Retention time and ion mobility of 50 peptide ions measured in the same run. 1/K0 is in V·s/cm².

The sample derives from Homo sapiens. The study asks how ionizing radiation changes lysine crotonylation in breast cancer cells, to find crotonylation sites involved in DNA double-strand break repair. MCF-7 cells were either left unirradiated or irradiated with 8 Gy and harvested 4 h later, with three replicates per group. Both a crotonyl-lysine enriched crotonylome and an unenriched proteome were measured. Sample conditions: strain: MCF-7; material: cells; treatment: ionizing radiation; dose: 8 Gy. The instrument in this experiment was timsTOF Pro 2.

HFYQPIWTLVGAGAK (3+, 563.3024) RT 57.5 min; 1/K0 = 0.874
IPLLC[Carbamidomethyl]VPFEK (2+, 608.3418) RT 63.1 min; 1/K0 = 0.929
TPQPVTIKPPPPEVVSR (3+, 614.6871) RT 28.9 min; 1/K0 = 0.847
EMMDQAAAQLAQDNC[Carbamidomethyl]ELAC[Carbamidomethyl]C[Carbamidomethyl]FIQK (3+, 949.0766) RT 72.6 min; 1/K0 = 1.067
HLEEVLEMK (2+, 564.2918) RT 22.9 min; 1/K0 = 0.931
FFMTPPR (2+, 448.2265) RT 28.7 min; 1/K0 = 0.794
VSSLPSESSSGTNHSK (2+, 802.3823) RT 5.0 min; 1/K0 = 1.062
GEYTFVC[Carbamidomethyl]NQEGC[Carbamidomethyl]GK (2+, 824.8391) RT 17.9 min; 1/K0 = 1.048
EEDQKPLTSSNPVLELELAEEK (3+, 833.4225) RT 55.7 min; 1/K0 = 0.970
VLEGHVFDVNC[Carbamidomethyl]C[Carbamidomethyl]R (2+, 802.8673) RT 24.2 min; 1/K0 = 1.080
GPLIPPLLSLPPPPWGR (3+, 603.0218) RT 85.1 min; 1/K0 = 0.809
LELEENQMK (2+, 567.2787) RT 16.2 min; 1/K0 = 0.897
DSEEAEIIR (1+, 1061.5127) RT 16.7 min; 1/K0 = 1.200
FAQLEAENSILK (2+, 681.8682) RT 39.9 min; 1/K0 = 1.009
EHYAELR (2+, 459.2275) RT 3.7 min; 1/K0 = 0.817
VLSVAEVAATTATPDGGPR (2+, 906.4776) RT 42.2 min; 1/K0 = 1.197
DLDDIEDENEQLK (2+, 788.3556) RT 33.4 min; 1/K0 = 1.037
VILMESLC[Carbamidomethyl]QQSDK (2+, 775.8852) RT 37.6 min; 1/K0 = 1.070
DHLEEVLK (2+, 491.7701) RT 14.2 min; 1/K0 = 0.865
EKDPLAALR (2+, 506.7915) RT 19.1 min; 1/K0 = 0.857
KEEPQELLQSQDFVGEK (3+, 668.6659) RT 35.7 min; 1/K0 = 0.873
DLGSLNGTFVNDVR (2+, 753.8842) RT 50.3 min; 1/K0 = 1.029
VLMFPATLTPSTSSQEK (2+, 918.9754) RT 55.4 min; 1/K0 = 1.134
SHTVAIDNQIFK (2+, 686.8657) RT 24.7 min; 1/K0 = 0.987
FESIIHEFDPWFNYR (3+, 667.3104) RT 77.0 min; 1/K0 = 0.881
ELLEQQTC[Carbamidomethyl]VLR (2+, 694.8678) RT 31.4 min; 1/K0 = 0.977
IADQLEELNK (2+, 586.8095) RT 23.6 min; 1/K0 = 0.891
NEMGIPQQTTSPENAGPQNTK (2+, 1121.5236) RT 20.7 min; 1/K0 = 1.204
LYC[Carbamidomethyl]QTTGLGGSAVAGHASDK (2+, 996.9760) RT 15.4 min; 1/K0 = 1.215
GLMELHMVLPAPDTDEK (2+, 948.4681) RT 56.3 min; 1/K0 = 1.176
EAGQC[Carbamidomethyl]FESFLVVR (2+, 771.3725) RT 57.8 min; 1/K0 = 1.047
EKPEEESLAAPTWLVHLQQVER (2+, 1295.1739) RT 57.2 min; 1/K0 = 1.345
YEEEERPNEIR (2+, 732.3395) RT 6.7 min; 1/K0 = 0.997
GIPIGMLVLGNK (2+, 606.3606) RT 63.2 min; 1/K0 = 0.922
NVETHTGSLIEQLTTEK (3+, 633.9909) RT 39.2 min; 1/K0 = 0.849
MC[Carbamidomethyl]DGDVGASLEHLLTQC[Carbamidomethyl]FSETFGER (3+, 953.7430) RT 83.4 min; 1/K0 = 0.992
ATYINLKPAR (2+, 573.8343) RT 13.4 min; 1/K0 = 0.937
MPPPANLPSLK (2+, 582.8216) RT 34.2 min; 1/K0 = 0.896
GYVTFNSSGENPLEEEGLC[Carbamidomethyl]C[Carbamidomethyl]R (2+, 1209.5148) RT 51.6 min; 1/K0 = 1.254
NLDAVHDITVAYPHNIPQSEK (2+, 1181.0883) RT 38.3 min; 1/K0 = 1.341
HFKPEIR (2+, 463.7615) RT 1.6 min; 1/K0 = 0.845
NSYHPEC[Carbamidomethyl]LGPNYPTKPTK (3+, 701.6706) RT 12.5 min; 1/K0 = 0.953
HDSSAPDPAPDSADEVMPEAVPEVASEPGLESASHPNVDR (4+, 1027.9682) RT 49.4 min; 1/K0 = 1.176
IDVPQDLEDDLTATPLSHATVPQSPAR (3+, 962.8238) RT 66.7 min; 1/K0 = 1.021
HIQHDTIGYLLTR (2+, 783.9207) RT 26.1 min; 1/K0 = 1.064
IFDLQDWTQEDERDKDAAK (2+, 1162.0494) RT 41.4 min; 1/K0 = 1.263
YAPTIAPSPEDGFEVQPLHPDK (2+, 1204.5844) RT 48.8 min; 1/K0 = 1.246
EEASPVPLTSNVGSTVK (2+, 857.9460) RT 32.7 min; 1/K0 = 1.105
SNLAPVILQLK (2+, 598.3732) RT 53.2 min; 1/K0 = 0.929
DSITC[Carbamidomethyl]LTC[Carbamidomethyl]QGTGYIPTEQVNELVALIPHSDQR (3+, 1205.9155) RT 81.3 min; 1/K0 = 1.102